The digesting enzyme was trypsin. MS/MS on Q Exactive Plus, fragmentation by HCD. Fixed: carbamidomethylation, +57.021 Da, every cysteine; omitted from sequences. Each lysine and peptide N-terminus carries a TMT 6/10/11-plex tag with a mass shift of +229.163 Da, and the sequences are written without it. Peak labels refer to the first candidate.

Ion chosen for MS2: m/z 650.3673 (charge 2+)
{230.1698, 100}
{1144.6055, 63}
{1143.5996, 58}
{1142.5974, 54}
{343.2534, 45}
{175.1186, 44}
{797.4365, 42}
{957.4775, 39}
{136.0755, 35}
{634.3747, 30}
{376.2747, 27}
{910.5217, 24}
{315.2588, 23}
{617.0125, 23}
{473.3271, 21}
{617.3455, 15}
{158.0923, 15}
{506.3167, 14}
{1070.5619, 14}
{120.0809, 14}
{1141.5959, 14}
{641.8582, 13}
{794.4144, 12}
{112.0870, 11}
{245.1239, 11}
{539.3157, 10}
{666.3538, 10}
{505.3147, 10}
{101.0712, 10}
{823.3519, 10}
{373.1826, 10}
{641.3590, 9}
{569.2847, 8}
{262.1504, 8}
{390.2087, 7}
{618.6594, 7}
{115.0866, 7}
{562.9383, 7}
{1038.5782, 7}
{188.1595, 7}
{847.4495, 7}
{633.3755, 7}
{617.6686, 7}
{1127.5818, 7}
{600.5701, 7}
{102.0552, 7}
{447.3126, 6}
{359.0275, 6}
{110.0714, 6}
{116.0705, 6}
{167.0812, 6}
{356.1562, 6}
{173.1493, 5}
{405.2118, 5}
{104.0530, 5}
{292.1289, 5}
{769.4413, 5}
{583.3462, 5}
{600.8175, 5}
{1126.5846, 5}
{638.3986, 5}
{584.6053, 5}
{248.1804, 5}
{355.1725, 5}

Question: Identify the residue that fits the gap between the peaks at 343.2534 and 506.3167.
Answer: The two peaks differ by 163.0633; this matches tyrosine (Y), residue mass 163.0633.

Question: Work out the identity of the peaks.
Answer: 230.1698 tag ion, 343.2534 b1, 175.1186 y1, 797.4365 b4, 957.4775 y7, 136.0755 immonium Y, 634.3747 b3, 910.5217 b5, 315.2588 a1, 617.3455 b3-NH3, 158.0923 y1-NH3, 506.3167 b2, 641.8582 p-NH3(2+), 794.4144 y6, 112.0870 immonium R-NH3, 245.1239 y2-NH3, 666.3538 y5, 101.0712 immonium Q, 373.1826 y3-NH3, 641.3590 p-H2O(2+), 262.1504 y2, 390.2087 y3, 1038.5782 b6, 405.2118 QYI internal, 292.1289 YQ internal, 769.4413 a4

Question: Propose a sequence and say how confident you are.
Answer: IYQYIQSR [99%]

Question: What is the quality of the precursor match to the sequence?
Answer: m/z calculated: 650.3666. Resulting error: +1.1 ppm.

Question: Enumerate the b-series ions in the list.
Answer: b1, b2, b3, b4, b5 and b6.